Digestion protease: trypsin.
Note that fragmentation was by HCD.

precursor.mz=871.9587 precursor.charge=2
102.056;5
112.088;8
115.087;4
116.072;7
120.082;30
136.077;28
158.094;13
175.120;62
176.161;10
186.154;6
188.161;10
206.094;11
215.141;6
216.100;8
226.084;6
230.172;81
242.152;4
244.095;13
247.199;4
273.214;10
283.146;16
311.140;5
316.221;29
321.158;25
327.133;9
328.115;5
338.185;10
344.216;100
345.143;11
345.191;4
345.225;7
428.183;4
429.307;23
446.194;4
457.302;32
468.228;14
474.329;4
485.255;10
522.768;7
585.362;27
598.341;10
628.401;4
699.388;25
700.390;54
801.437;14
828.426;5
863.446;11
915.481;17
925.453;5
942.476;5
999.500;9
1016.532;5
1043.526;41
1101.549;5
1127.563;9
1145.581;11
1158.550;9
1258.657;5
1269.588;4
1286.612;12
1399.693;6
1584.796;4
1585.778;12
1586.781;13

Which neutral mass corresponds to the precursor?
The value is 1741.903 Da, the product of (m/z − 1.00728) and 2.

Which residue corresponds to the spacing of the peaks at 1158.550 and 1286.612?
Observed difference: 128.062. Matching residue: glutamine (Q). Residue mass: 128.059.

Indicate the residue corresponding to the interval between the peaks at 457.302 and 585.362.
Gap of 128.060 observed, consistent with residue mass 128.059 for glutamine (Q).

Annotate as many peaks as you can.
175.120 → y1 +R
338.185 → y2 +Y
485.255 → y3 +F
598.341 → y4 +L
699.388 → y5 +T
828.426 → y6 +E
942.476 → y7 +N
1043.526 → y8 +T
1158.550 → y9 +D
1286.612 → y10 +Q
1399.693 → y11 +I
344.216 → b1 +[TMT6plex]-N
457.302 → b2 +I
585.362 → b3 +Q
700.390 → b4 +D
801.437 → b5 +T
915.481 → b6 +N
1145.581 → b8 +ET
1258.657 → b9 +L
158.094 → y1-17
321.158 → y2-17
468.228 → y3-17
925.453 → y7-17
1269.588 → y10-17
1127.563 → b8-18
316.221 → a1
429.307 → a2
863.446 → parent-17^2
215.141 → int. TL
216.100 → int. TN
242.152 → int. IQ
244.095 → int. QD
283.146 → int. FY-28
311.140 → int. FY
327.133 → int. QDT-18
345.143 → int. QDT
446.194 → int. TNET
102.056 → immonium E
112.088 → immonium R-17
120.082 → immonium F
136.077 → immonium Y
230.172 → cleaved tag

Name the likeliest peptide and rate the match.
[TMT6plex]-NIQDTNETLFYR (99%)

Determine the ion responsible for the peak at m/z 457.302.
m/z 457.302, ion b2, the first 2 residues (NI), charge 1+.

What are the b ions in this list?
b1, b2, b3, b4, b5, b6, b8 and b9.

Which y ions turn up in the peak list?
y1, y2, y3, y4, y5, y6, y7, y8, y9, y10 and y11.

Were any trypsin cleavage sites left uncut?
Count: 0.